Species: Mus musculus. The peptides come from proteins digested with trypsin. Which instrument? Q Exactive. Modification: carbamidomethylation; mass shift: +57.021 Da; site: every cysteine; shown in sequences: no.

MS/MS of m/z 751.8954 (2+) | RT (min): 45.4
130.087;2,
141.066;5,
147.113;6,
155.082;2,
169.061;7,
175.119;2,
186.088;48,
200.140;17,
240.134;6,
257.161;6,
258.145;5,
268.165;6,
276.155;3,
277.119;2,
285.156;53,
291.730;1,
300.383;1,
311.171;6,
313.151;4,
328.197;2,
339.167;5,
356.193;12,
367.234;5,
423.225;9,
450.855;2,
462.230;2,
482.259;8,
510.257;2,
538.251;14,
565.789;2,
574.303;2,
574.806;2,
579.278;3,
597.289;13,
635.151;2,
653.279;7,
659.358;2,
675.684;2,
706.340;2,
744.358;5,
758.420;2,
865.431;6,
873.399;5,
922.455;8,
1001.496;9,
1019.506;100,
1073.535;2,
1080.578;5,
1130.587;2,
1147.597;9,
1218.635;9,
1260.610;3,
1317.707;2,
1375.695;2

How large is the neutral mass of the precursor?
1501.776 Da. Working: subtract the proton mass 1.00728 from the m/z, then multiply by 2.

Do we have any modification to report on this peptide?
No, nothing to report.

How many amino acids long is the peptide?
It has 14 residues.

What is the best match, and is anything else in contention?
ANVAKPGLVDDFEK, probability 99%

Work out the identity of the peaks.
1019.506 (y9); 285.156 (b3); 186.088 (b2); 200.140 (AK internal); 538.251 (y4); 597.289 (PGLVDD internal); 356.193 (b4); 423.225 (y3); 1218.635 (y11); 1001.496 (y9-H2O); 1147.597 (y10); 922.455 (y8); 482.259 (PGLVD internal); 653.279 (y5); 169.061 (b2-NH3); 257.161 (a3); 268.165 (PGL internal); 865.431 (y7); 311.171 (b7-NH3 2+); 147.113 (y1); 367.234 (PGLV internal); 258.145 (y2-H2O); 1080.578 (b11); 339.167 (b4-NH3); 276.155 (y2); 574.806 (y10 2+ isotope); 510.257 (y9 2+); 659.358 (y12 2+); 328.197 (a4); 1317.707 (y12); 574.303 (y10 2+); 155.082 (PG internal); 277.119 (FE internal); 130.087 (y1-NH3); 565.789 (y10-NH3 2+)

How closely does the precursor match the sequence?
The calculated value is m/z 751.8961, and the resulting error is -0.9 ppm.

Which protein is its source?
ATP synthase peripheral stalk subunit d, mitochondrial (Atp5pd, Q9DCX2), residues 59 to 72.

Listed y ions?
y1, y2, y3, y4, y5, y7, y8, y9, y10, y11 and y12.